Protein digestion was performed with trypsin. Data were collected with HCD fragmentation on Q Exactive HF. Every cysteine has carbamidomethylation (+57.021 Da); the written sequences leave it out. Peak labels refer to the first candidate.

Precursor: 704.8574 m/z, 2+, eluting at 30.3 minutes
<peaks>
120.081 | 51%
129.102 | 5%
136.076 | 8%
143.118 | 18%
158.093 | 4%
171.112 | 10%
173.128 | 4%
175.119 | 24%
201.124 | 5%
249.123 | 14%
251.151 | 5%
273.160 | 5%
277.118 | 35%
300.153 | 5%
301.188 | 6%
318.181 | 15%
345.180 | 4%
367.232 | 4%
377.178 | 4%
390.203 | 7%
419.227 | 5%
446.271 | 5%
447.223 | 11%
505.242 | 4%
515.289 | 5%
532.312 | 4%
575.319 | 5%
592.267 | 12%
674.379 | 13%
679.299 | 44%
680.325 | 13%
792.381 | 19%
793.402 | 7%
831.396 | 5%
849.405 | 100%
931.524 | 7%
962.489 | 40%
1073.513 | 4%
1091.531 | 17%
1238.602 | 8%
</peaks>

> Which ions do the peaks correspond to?
imm. F 120.081, a2 143.118, y1-NH3 158.093, b2 171.112, internal IS-CO 173.128, y1 175.119, internal IS 201.124, internal FE-CO 249.123, internal FE 277.118, internal ELG 300.153, b3 318.181, y3 377.178, internal IFE 390.203, a4 419.227, b4 447.223, y5 592.267, y6 679.299, y7 792.381, y8-H2O 831.396, y8 849.405, y9 962.489, y10-H2O 1073.513, y10 1091.531, y11 1238.602

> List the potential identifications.
GIFELGISSQSDR (0.99)